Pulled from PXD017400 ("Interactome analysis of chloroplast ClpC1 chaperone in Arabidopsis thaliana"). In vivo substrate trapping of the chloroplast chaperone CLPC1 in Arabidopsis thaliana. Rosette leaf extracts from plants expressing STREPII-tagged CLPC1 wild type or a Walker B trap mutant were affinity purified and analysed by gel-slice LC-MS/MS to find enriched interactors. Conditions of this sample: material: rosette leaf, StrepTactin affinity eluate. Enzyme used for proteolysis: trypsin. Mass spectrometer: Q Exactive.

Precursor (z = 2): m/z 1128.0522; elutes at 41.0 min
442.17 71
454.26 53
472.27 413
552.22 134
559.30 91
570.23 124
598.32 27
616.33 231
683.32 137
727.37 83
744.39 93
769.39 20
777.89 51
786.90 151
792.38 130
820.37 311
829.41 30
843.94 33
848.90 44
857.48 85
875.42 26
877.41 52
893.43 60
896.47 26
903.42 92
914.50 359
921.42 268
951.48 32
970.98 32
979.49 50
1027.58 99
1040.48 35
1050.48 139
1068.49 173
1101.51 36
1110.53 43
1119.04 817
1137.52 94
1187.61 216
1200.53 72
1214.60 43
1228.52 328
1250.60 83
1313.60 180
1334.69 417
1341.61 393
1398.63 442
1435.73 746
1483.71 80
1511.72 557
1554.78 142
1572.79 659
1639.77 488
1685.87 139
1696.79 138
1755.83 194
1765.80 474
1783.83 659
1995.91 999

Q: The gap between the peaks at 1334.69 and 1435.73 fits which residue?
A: The peaks are 101.04 apart, matching threonine (T) with residue mass 101.05.

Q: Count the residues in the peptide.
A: It has 20 residues.

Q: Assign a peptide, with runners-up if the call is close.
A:
- (-17.03)-QWGSQLHTFC(+57.02)IGLQGSPDLK (0.99)

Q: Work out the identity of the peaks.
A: 442.17 (b4); 454.26 (y4-H2O); 472.27 (y4); 552.22 (b5-H2O); 559.30 (y5); 570.23 (b5); 598.32 (y6-H2O); 616.33 (y6); 683.32 (b6); 727.37 (y7-NH3); 744.39 (y7); 777.89 (y14-H2O^2); 786.90 (y14^2); 792.38 (a7); 820.37 (b7); 848.90 (b15^2); 857.48 (y8); 893.43 (a8); 903.42 (b8-H2O); 914.50 (y9); 921.42 (b8); 970.98 (y18-NH3^2); 979.49 (y18^2); 1027.58 (y10); 1050.48 (b9-H2O); 1068.49 (b9); 1119.04 (precursor-H2O^2); 1187.61 (y11); 1200.53 (a10); 1228.52 (b10); 1334.69 (y12); 1341.61 (b11); 1398.63 (b12); 1435.73 (y13); 1483.71 (a13); 1511.72 (b13); 1554.78 (y14-H2O); 1572.79 (y14); 1639.77 (b14); 1685.87 (y15); 1696.79 (b15); 1755.83 (a16); 1765.80 (b16-H2O); 1783.83 (b16); 1995.91 (b18)

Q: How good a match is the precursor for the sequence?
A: The theoretical value, m/z 1128.0493, yields a relative error of +2.6 ppm.